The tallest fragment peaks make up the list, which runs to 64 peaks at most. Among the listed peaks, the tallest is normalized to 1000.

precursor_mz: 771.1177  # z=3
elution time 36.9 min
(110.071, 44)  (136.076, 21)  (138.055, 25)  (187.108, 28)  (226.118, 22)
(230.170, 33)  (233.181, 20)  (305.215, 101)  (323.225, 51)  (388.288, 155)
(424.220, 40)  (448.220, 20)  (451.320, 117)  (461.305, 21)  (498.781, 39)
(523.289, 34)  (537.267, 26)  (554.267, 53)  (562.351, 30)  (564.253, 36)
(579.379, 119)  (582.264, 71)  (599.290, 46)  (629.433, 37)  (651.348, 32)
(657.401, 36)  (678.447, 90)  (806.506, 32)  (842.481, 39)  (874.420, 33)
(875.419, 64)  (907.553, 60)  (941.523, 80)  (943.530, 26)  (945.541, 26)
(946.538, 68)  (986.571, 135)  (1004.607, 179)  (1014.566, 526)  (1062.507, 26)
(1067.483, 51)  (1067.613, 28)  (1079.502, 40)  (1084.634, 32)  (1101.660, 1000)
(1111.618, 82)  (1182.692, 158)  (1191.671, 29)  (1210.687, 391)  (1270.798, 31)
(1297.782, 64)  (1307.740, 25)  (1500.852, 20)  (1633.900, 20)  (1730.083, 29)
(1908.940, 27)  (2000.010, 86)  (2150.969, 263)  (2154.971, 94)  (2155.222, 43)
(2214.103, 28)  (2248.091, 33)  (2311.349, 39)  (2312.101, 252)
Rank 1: ATGQSHK[+304.2071]PVPPTQVQK[+304.2071]
Confidence: firm
Mods: a TMTpro tag on K7 and a TMTpro tag on K16 | Chemical formula: C90[13C]14H173N25[15N]4O29 | Theoretical neutral mass: 2310.3305 Da | Precursor mass error: +0.3 ppm | Share of listed intensity explained: 66% | Bond coverage: 10 of 15 | Protein: Calcium-dependent secretion activator 1 (Cadps, Q62717) | Species: Rattus norvegicus | Order not fixed by the main ion series: A1-H6
Peak identities: y(1) 451.32; y(2) 579.38; y(3) 678.45; y(4) 806.51; y(5) 907.55; y(6) 1004.61; y(7) 1101.66; y(9) 1297.78; y(10) 1730.08; b(6) 582.26; b(7) 1014.57; b(8) 1111.62; b(9) 1210.69; b(10) 1307.74; b(13) 1633.90; y(2)-NH3 562.35; y(7)-NH3 1084.63; b(6)-H2O 564.25; b(7)-H2O++ 498.78; a(6) 554.27; a(7) 986.57; a(9) 1182.69; prec 2311.35; internal PPTQ 424.22; internal PPTQV 523.29; internal K[+304.2071]PV 629.43; internal PPTQVQ 651.35; internal SHK[+304.2071] 657.40; H immonium 110.07; tag ion 305.22

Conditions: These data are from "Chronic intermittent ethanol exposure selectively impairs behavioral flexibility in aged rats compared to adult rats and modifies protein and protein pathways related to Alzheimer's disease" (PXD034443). The origin of the sample is Rattus norvegicus. Sample details: material: hippocampus; time: young adult (8 weeks old at start); tmt mix: ethanol gavage and water gavage rats; fraction: 4. Digestion protease: trypsin. Data acquired on Q Exactive HF.